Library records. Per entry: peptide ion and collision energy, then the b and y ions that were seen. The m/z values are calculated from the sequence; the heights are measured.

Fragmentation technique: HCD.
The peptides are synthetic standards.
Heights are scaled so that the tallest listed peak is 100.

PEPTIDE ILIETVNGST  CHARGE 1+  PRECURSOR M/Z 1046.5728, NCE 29
927.515 / 4 <b9>
840.483 / 21 <b8>
820.405 / 7 <y8>
783.461 / 13 <b7>
707.321 / 10 <y7>
669.418 / 27 <b6>
578.278 / 20 <y6>
570.350 / 49 <b5>
477.230 / 13 <y5>
469.302 / 46 <b4>
378.162 / 21 <y4>
340.259 / 41 <b3>
264.119 / 1 <y3>
227.175 / 100 <b2>
207.098 / 3 <y2>

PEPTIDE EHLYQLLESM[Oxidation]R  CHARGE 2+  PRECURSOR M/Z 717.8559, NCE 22
1260.593 / 4 <b10>
1168.603 / 77 <y9>
1055.519 / 89 <y8>
1026.526 / 17 <b8>
897.483 / 21 <b7>
892.456 / 53 <y7>
784.399 / 27 <b6>
764.397 / 42 <y6>
671.315 / 21 <b5>
653.335 / 42 <y10^2>
651.313 / 46 <y5>
543.256 / 27 <b4>
538.229 / 44 <y4>
409.186 / 35 <y3>
380.193 / 86 <b3>
322.154 / 6 <y2>
267.109 / 100 <b2>
175.119 / 7 <y1>

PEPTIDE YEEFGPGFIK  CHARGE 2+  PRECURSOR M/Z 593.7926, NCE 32
1023.515 / 20 <y9>
894.472 / 60 <y8>
765.429 / 41 <y7>
618.361 / 56 <y6>
561.340 / 30 <y5>
464.287 / 4 <y4>
422.156 / 24 <b3>
407.265 / 6 <y3>
383.218 / 3 <y7^2>
309.684 / 4 <y6^2>
293.113 / 100 <b2>
281.173 / 4 <y5^2>
260.197 / 16 <y2>
147.113 / 15 <y1>

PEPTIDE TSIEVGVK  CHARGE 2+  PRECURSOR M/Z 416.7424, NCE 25
731.430 / 45 <y7>
644.398 / 100 <y6>
531.314 / 47 <y5>
431.214 / 2 <b4>
402.271 / 18 <y4>
366.219 / 4 <y7^2>
322.703 / 9 <y6^2>
303.203 / 11 <y3>
302.171 / 1 <b3>
246.181 / 2 <y2>
189.087 / 42 <b2>
147.113 / 7 <y1>